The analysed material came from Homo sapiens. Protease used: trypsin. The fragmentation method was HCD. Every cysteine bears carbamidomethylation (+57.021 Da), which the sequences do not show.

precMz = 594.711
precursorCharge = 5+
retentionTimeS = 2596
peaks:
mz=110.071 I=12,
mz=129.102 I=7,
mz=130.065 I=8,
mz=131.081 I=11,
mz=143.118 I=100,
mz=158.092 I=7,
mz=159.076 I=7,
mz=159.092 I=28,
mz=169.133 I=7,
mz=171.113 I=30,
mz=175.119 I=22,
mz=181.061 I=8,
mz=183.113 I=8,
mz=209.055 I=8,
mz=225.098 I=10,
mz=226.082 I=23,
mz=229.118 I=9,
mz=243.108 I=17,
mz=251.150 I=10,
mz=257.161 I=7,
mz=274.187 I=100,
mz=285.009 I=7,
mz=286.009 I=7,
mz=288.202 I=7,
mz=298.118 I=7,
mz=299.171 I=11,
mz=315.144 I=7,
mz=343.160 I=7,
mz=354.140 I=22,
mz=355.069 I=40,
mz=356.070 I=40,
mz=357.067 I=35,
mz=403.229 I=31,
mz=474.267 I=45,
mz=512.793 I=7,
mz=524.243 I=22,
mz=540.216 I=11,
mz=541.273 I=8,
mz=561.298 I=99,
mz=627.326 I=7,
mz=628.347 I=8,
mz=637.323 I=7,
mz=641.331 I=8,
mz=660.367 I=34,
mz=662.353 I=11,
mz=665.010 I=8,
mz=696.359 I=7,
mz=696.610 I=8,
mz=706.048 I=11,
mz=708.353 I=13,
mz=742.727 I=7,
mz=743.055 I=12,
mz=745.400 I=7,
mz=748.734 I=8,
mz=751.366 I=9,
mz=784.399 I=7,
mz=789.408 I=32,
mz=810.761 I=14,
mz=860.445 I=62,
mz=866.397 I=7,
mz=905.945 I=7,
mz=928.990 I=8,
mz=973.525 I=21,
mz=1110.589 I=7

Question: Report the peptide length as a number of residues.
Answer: A total of 25 residues.

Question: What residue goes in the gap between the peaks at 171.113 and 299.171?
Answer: Gap: 128.058 | Match: glutamine (Q) | Residue mass: 128.059

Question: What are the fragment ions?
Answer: 175.119 [y1]; 274.187 [y2]; 403.229 [y3]; 474.267 [y4]; 561.298 [y5]; 660.367 [y6]; 789.408 [y7]; 860.445 [y8]; 973.525 [y9]; 1110.589 [y10]; 171.113 [b2]; 299.171 [b3]; 541.273 [b5]; 158.092 [y1-NH3]; 257.161 [y2-NH3]; 928.990 [y16-NH3++]; 524.243 [b5-NH3]; 143.118 [a2]; 131.081 [int SA-CO]; 159.076 [int SA]; 229.118 [int EV]; 243.108 [int QN]; 251.150 [int HL]; 315.144 [int QW]; 110.071 [immonium H]; 159.092 [immonium W]

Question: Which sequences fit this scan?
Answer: AVQNQWQLQQEKHLQHLAEVSAEVR (very strong)

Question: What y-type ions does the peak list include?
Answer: y1, y2, y3, y4, y5, y6, y7, y8, y9 and y10.

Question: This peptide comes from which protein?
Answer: Outer kinetochore KNL1 complex subunit ZWINT (ZWINT, O95229), residues 151 to 175.

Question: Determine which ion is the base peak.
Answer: m/z 274.187 represents y2, namely the last 2 residues (VR), charge 1+.